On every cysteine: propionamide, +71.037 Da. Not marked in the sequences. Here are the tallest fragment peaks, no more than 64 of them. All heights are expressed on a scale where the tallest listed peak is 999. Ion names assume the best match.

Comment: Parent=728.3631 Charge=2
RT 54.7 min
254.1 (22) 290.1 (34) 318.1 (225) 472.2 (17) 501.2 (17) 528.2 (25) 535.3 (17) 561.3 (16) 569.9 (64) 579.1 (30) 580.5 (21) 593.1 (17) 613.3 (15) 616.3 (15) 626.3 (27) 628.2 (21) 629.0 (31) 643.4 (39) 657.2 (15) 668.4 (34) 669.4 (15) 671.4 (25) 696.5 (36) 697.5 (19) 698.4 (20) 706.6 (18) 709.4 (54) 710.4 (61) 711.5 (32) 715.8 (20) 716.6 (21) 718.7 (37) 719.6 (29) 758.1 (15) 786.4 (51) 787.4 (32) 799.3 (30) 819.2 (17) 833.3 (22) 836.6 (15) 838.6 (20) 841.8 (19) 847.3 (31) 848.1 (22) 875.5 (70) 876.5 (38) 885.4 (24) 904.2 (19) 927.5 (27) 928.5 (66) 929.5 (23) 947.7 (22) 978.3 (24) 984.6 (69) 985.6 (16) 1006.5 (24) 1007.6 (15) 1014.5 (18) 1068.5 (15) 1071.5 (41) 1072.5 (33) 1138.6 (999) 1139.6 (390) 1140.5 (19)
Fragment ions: y10 (1138.6); y10 iso1 (1139.6); b3 (318.1); y8 (928.5); y10(2+) (569.9); a3 (290.1); y7 (799.3); b5 (528.2); y8 iso1 (929.5)
Likeliest peptide: M[+15.9949]GIPIETYFGPSK (high)
Precursor mass error: +0.1 ppm | Matched intensity: 56% | Backbone bonds with an ion: 3 of 12 | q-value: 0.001 | Precursor neutral mass: 1454.712 Da

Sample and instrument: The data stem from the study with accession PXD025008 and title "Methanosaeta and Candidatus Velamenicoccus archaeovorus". Sample conditions: run type: fraction series; organism: Methanosaeta and Candidatus Velamenicoccus archaeovorus (enrichment culture); material: cells; medium: methanogenic medium with limonene as carbon source; extract: 10 000 S pellet (10kS cells); fraction: gel slice 02. Enzyme used for proteolysis: trypsin. The fragmentation method was CID, and the measurements were made on LTQ Orbitrap Velos. Fragment m/z values are accurate only to about 0.5.